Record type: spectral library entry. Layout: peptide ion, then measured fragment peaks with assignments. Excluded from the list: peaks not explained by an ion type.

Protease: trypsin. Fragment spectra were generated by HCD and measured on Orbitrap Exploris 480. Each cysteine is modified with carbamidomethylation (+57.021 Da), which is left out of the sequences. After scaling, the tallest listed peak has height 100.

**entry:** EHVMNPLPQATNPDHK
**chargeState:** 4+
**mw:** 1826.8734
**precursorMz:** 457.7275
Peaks
m/z 129.102 | rel_int 100 | ion y1-H2O
m/z 611.261 | rel_int 90 | ion b5
m/z 504.249 | rel_int 61 | ion y9^2
m/z 110.071 | rel_int 43 | ion imm. H
m/z 782.379 | rel_int 25 | ion y7
m/z 102.055 | rel_int 18 | ion a1
m/z 284.172 | rel_int 17 | ion y2
m/z 147.113 | rel_int 17 | ion y1
m/z 495.245 | rel_int 14 | ion y9-H2O^2
m/z 708.310 | rel_int 10 | ion b6
m/z 495.741 | rel_int 9 | ion y9-NH3^2
m/z 593.249 | rel_int 9 | ion b5-H2O
m/z 101.071 | rel_int 9 | ion imm. Q
m/z 267.109 | rel_int 9 | ion b2
m/z 130.087 | rel_int 9 | ion y1-NH3
m/z 366.176 | rel_int 8 | ion b3
m/z 893.411 | rel_int 8 | ion y8-NH3
m/z 297.157 | rel_int 7 | ion internal PQA
m/z 910.439 | rel_int 7 | ion y8
m/z 354.662 | rel_int 6 | ion b6^2
m/z 497.222 | rel_int 6 | ion b4
m/z 447.207 | rel_int 6 | ion y8-NH3^2
m/z 583.264 | rel_int 5 | ion a5
Est. probability: 99%